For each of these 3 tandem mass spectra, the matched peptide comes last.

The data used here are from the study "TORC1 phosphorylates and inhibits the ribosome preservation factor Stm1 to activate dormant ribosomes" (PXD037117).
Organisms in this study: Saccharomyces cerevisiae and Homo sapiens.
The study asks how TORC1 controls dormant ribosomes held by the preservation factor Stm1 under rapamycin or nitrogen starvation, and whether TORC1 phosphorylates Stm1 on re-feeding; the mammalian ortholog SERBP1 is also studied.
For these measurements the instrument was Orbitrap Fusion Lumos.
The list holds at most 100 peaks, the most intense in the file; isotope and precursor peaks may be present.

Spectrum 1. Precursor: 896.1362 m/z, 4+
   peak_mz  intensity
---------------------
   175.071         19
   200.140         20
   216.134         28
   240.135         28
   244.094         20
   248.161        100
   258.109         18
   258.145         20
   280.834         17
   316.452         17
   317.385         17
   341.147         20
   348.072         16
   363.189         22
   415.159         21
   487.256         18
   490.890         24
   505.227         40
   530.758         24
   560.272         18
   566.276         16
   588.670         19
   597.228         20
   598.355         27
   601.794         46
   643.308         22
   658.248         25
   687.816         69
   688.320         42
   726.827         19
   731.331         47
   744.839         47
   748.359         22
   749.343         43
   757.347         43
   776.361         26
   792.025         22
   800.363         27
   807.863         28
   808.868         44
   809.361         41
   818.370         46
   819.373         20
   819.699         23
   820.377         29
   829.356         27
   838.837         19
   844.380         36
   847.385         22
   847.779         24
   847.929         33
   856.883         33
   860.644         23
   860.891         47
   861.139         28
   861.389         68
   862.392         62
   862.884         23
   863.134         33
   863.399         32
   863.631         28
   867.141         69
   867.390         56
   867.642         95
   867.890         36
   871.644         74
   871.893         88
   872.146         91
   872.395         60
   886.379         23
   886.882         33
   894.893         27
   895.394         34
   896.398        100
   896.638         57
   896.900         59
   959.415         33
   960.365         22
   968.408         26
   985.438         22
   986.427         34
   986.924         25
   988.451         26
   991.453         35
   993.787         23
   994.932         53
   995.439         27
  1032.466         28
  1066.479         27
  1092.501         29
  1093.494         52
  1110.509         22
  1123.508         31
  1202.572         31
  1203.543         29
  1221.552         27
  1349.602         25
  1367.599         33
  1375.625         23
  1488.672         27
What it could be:
* SSSKDSRPSQAAGDNQGDEAKEQTFSGGTS[+79.9663]QDTK (very likely)
* SSSKDSRPSQAAGDNQGDEAKEQTFS[+79.9663]GGTSQDTK (long shot)
Localization is not certain.
Molecular formula: C138H222N45O65P
Fragment assignments for the first candidate: b2 175.07, b3-H2O 244.09, y2 248.16, y3 363.19, internal GDNQ 415.16, internal KDSR 487.26, b5 505.23, b10 2+ 530.76, y5-H3PO4 560.27, b11 2+ 566.28, b12 2+ 601.79, y5 658.25, b14 2+ 687.82, b14 2+ iso1 688.32, b7-NH3 731.33, b15 2+ 744.84, b7 748.36, b22 3+ 749.34, b23 3+ 792.03, b16-NH3 2+ 800.36, b16 2+ 808.87, b16 2+ iso1 809.36, prec-H3PO4 4+ 871.64, prec-H3PO4 4+ iso1 871.89, prec-H3PO4 4+ iso2 872.15, prec-H3PO4 4+ iso3 872.40, b18-NH3 2+ 886.38, b18-NH3 2+ iso1 886.88, b19 2+ 959.42, y9 960.37, b20-NH3 2+ 986.43, b20-NH3 2+ iso1 986.92, b20 2+ 994.93, b20 2+ iso1 995.44, y11-H3PO4 1110.51, b22 2+ 1123.51, b12 1202.57, y13-H3PO4 1367.60, b15 1488.67

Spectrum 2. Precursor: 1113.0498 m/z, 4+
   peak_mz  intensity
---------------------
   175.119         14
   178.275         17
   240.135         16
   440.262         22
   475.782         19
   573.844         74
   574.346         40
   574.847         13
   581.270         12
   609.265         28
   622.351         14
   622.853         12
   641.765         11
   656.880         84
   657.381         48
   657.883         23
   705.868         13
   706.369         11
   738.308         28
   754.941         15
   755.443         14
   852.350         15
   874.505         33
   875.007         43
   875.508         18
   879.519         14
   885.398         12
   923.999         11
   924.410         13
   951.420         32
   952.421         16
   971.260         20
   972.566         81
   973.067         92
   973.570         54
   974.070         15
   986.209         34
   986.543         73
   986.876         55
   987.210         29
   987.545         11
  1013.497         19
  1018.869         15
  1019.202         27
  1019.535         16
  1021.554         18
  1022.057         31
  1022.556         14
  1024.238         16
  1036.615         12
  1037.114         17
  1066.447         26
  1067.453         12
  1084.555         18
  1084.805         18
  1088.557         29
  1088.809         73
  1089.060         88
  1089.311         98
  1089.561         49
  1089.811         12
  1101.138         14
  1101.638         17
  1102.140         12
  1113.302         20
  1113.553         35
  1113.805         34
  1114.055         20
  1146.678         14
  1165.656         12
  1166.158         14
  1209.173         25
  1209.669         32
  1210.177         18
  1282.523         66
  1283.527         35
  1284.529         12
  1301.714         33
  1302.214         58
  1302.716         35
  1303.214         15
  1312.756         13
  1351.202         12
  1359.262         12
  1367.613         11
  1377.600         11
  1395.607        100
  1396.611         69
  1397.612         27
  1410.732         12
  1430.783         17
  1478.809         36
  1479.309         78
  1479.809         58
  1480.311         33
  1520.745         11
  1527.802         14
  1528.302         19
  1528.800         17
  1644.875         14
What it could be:
* GEGDIHENVDTDLPGSLGQSEEKPVPAAPVPS[+79.9663]PVAPAPVPSRR (near certain)
Molecular formula: C189H303N54O68P
Fragment assignments: y1 175.12, internal PAA 240.14, y8 2+ 440.26, y9 2+ 475.78, y11 2+ 573.84, y11 2+ iso1 574.35, y11 2+ iso2 574.85, a6 581.27, b6 609.27, b12 2+ 641.77, y13-H3PO4 2+ 656.88, y13-H3PO4 2+ iso1 657.38, y13-H3PO4 2+ iso2 657.88, y13 2+ 705.87, y13 2+ iso1 706.37, b7 738.31, y15-H3PO4 2+ 754.94, y15-H3PO4 2+ iso1 755.44, b8 852.35, y18-H3PO4 2+ 874.51, y18-H3PO4 2+ iso1 875.01, y18-H3PO4 2+ iso2 875.51, y8 879.52, b9 951.42, b9 iso1 952.42, y20-H3PO4 2+ 972.57, y20-H3PO4 2+ iso1 973.07, y20-H3PO4 2+ iso2 973.57, y20-H3PO4 2+ iso3 974.07, y30 3+ 1018.87, y30 3+ iso1 1019.20, y30 3+ iso2 1019.54, y20 2+ 1021.55, y20 2+ iso1 1022.06, y20 2+ iso2 1022.56, y21-H3PO4 2+ 1036.62, y21-H3PO4 2+ iso1 1037.11, b10 1066.45, b10 iso1 1067.45, prec-H3PO4 4+ 1088.56, prec-H3PO4 4+ iso1 1088.81, prec-H3PO4 4+ iso2 1089.06, prec-H3PO4 4+ iso3 1089.31, y22-H3PO4 2+ 1101.14, y22-H3PO4 2+ iso1 1101.64, y22-H3PO4 2+ iso2 1102.14, y11 1146.68, y23-H3PO4 2+ 1165.66, y23-H3PO4 2+ iso1 1166.16, y24-H3PO4 2+ 1209.17, y24-H3PO4 2+ iso1 1209.67, y24-H3PO4 2+ iso2 1210.18, b12 1282.52, b12 iso1 1283.53, b12 iso2 1284.53, y26-H3PO4 2+ 1301.71, y26-H3PO4 2+ iso1 1302.21, y26-H3PO4 2+ iso2 1302.72, y26-H3PO4 2+ iso3 1303.21, y13-H3PO4 1312.76, a13 1367.61, b13-H2O 1377.60, b13 1395.61, b13 iso1 1396.61, b13 iso2 1397.61, y13 1410.73, y30-H3PO4 2+ 1478.81, y30-H3PO4 2+ iso1 1479.31, y30-H3PO4 2+ iso2 1479.81, y30-H3PO4 2+ iso3 1480.31, y30 2+ 1527.80, y30 2+ iso1 1528.30, y30 2+ iso2 1528.80

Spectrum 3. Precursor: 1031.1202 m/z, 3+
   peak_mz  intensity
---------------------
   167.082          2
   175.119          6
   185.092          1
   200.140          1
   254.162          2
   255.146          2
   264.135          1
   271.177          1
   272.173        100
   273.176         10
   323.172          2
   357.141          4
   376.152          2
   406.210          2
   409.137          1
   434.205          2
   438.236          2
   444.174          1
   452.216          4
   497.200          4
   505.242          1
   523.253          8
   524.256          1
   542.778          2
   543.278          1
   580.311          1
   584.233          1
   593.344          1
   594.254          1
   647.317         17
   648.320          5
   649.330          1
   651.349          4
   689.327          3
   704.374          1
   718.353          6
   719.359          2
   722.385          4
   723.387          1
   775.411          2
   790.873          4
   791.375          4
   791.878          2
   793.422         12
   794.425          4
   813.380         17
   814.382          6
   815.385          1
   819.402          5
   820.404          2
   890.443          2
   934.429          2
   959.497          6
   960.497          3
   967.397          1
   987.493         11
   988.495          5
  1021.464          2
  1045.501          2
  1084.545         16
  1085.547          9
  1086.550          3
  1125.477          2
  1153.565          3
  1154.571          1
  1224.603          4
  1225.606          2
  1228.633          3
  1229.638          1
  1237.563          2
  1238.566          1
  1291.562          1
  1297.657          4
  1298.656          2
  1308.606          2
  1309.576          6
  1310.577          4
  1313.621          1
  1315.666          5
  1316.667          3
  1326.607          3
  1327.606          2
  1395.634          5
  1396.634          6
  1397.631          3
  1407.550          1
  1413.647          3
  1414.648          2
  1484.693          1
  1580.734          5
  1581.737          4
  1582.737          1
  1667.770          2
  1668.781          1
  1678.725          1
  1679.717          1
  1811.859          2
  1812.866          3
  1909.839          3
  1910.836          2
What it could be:
* AAKPGPAEAPS[+79.9663]PTASPSGDAS[+79.9663]PPATAPYDPR (near certain)
Molecular formula: C127H197N35O51P2
Fragment assignments: internal SP-H2O 167.08, y1 175.12, internal SP 185.09, internal AK 200.14, y2-H2O 254.16, y2-NH3 255.15, b3 271.18, y2 272.17, y2 iso1 273.18, internal PGPA 323.17, internal PSGD 357.14, internal PYD 376.15, internal PPATA 438.24, internal PGPAE 452.22, internal PGPAEA 523.25, internal PGPAEA iso1 524.26, y10 2+ 542.78, y10 2+ iso1 543.28, b7 593.34, y5 647.32, y5 iso1 648.32, y5 iso2 649.33, b8-H2O 704.37, y6 718.35, y6 iso1 719.36, b8 722.39, b8 iso1 723.39, b9-H2O 775.41, b9 793.42, b9 iso1 794.43, y7 819.40, y7 iso1 820.40, b11-H3PO4 959.50, b11-H3PO4 iso1 960.50, y9 987.49, y9 iso1 988.50, y10 1084.55, y10 iso1 1085.55, y10 iso2 1086.55, y11-H3PO4 1153.57, y11-H3PO4 iso1 1154.57, y12-H3PO4 1224.60, y12-H3PO4 iso1 1225.61, b14-H3PO4 1228.63, b14-H3PO4 iso1 1229.64, b13-H2O 1237.56, b13-H2O iso1 1238.57, b14-H2O 1308.61, b14-NH3 1309.58, b14-NH3 iso1 1310.58, b15-H3PO4 1315.67, b15-H3PO4 iso1 1316.67, b14 1326.61, b14 iso1 1327.61, b15-H2O 1395.63, b15-H2O iso1 1396.63, b15-H2O iso2 1397.63, b15 1413.65, b15 iso1 1414.65, y17-H3PO4 1667.77, y17-H3PO4 iso1 1668.78, y16 1678.73, y16 iso1 1679.72, b21-H3PO4 1909.84, b21-H3PO4 iso1 1910.84